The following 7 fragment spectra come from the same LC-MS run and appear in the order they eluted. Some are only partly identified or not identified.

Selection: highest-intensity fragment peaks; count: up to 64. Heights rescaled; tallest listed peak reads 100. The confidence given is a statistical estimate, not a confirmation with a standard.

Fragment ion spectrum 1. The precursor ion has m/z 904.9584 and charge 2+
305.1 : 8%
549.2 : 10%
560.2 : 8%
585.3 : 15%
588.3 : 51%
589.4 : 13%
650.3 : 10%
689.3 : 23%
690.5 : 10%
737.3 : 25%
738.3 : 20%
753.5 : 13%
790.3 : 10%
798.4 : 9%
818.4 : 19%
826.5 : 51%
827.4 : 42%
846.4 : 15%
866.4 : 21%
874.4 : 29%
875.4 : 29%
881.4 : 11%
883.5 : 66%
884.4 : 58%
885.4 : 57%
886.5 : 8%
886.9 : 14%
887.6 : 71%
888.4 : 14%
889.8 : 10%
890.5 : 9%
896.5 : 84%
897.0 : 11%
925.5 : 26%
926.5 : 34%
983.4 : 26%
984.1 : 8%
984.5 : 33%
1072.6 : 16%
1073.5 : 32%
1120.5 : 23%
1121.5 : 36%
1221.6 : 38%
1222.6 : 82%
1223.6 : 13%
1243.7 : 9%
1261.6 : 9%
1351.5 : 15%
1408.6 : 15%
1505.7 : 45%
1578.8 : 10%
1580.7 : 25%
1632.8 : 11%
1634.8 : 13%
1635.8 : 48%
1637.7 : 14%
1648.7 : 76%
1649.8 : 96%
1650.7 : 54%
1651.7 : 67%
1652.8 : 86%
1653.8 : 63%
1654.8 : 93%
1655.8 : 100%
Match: no confident match
Observed mass: 1807.902 Da

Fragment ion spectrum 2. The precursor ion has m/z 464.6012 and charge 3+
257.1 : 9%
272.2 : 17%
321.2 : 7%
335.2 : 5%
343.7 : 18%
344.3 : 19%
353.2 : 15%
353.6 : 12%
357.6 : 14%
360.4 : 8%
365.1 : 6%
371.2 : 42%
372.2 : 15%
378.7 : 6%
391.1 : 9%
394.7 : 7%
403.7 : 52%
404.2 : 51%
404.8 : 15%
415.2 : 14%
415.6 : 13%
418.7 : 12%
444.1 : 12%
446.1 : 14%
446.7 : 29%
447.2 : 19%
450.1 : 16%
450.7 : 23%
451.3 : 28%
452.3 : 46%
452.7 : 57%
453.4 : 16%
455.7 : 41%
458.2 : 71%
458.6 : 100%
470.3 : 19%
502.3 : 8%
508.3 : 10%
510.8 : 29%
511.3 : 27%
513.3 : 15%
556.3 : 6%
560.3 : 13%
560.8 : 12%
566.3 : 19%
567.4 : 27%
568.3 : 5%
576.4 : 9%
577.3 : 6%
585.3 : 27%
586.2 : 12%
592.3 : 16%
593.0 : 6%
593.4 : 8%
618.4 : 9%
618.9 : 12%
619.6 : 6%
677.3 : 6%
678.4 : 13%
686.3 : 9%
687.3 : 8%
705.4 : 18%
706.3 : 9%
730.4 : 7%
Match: no reliable match
Observed mass: 1390.782 Da

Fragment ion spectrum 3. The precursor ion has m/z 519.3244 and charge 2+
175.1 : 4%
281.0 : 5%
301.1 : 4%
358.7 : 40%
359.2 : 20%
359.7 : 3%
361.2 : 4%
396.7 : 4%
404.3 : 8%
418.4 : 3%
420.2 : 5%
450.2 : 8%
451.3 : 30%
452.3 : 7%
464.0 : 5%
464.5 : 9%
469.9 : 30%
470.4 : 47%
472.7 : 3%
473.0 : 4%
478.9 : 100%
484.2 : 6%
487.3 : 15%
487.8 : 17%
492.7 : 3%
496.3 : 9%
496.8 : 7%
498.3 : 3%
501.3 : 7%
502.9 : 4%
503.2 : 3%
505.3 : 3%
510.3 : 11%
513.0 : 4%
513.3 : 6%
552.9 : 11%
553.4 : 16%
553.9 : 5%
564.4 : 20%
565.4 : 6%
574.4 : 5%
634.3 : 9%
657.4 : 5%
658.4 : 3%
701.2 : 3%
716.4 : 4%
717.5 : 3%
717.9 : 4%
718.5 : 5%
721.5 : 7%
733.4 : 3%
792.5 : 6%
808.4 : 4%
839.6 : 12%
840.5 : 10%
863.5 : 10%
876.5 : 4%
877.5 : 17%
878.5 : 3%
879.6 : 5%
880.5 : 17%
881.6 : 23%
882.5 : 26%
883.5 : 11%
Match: (tmtpro)-VGLFAAR - 0.60
Observed mass: 1036.634 Da
What each peak is: prec-H2O^2 510.3, b6 863.5, y6 634.3, y4 464.5, b1 404.3, b4 721.5, b5 792.5, b3 574.4, y1 175.1

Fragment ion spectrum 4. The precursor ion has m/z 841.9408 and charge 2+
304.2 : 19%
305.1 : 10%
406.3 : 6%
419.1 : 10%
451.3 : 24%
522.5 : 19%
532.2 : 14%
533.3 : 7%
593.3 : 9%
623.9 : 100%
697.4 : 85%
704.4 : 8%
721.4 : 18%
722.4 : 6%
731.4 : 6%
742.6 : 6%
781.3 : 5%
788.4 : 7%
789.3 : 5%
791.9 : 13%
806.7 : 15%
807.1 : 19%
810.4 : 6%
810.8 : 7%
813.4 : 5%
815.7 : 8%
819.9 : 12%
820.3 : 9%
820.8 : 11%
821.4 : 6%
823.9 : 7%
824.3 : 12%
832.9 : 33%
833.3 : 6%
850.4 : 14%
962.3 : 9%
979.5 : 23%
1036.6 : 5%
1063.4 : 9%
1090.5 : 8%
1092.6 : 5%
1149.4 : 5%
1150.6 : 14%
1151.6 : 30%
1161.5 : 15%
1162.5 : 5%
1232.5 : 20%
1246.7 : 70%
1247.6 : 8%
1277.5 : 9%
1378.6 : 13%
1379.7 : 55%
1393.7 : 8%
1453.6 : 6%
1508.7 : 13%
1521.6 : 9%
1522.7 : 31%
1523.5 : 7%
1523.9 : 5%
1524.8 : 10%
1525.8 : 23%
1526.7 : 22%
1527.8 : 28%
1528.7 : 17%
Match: no peptide assigned
Observed mass: 1681.867 Da

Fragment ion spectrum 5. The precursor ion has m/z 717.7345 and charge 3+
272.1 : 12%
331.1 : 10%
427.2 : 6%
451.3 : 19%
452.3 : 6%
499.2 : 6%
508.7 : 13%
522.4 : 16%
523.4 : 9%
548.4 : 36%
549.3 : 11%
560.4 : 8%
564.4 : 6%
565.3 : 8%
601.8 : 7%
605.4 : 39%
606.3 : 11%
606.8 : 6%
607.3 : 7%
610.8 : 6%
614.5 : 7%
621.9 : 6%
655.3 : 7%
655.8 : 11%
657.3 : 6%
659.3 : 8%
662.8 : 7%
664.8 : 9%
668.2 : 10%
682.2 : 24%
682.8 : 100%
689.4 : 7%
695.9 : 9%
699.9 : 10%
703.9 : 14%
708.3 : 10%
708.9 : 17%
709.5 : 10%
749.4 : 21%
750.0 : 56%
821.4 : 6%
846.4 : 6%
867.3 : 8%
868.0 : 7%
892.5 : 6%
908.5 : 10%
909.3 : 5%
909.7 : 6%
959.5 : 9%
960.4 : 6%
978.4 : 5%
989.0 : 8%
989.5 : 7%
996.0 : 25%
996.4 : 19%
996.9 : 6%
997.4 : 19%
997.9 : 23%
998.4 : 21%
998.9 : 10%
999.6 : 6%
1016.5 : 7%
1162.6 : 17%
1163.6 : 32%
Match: (tmtpro)-IGGNEALGLLAGYATDRR - 0.90
Bonds covered: 9 of 17
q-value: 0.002
Observed mass: 2150.182 Da
Order not shown by the fragments: G2-A6, G12-D16
What each peak is: y2 331.1, b7 959.5, y17^2 867.3, b9^2 565.3, b17^2 989.0, b8 1016.5, b11^2 657.3, b6 846.4, b7 iso1 960.4, b10^2 621.9, y7-NH3 821.4, y8-NH3 892.5

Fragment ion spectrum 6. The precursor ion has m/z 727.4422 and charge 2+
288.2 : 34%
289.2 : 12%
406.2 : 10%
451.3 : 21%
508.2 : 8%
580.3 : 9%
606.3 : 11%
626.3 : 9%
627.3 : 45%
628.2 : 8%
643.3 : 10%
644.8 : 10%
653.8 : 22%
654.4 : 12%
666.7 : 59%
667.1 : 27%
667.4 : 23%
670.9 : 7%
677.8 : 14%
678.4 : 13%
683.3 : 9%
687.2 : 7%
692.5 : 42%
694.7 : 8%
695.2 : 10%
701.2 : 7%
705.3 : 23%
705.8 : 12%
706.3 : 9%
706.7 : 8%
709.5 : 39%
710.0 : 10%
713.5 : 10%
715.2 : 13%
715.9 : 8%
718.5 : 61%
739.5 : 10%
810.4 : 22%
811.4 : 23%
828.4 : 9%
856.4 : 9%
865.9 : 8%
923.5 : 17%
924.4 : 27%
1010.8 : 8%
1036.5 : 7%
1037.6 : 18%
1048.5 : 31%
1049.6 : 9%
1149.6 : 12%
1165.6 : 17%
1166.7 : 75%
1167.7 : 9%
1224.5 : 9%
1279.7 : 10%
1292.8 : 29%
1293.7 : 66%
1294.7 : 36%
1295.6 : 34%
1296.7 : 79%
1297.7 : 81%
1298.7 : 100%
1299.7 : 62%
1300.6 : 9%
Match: no confident match
Observed mass: 1452.870 Da

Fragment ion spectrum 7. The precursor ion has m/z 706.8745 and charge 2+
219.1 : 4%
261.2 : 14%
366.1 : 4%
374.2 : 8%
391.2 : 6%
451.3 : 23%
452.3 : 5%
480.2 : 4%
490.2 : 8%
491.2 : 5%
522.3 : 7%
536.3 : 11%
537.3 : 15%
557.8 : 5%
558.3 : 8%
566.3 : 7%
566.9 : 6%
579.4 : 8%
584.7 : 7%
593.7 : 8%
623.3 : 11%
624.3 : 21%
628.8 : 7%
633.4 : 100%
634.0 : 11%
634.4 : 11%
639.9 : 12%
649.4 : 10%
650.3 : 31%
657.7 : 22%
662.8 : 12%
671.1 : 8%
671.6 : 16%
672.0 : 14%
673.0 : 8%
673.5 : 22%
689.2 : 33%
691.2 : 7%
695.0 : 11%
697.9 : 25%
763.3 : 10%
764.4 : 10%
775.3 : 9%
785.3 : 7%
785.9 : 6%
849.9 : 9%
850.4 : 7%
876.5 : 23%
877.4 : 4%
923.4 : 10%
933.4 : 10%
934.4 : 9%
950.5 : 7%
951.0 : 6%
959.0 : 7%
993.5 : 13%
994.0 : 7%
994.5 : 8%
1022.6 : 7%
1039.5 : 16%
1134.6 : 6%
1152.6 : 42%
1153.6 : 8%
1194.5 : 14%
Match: no peptide assigned
Observed mass: 1411.734 Da

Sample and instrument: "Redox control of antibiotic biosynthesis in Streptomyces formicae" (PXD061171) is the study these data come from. This one is from Streptomyces formicae. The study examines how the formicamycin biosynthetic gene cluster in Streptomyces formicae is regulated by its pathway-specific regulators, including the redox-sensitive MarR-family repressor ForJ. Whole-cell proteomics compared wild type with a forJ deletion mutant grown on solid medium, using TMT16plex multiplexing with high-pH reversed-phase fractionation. The sample: material: whole-cell biomass; medium: SFM agar; time: 5 days growth. The protein sample was treated with trypsin for digestion. Tandem mass spectra were obtained on Orbitrap Eclipse by means of CID fragmentation. Expect fragment mass errors of up to 0.5 m/z.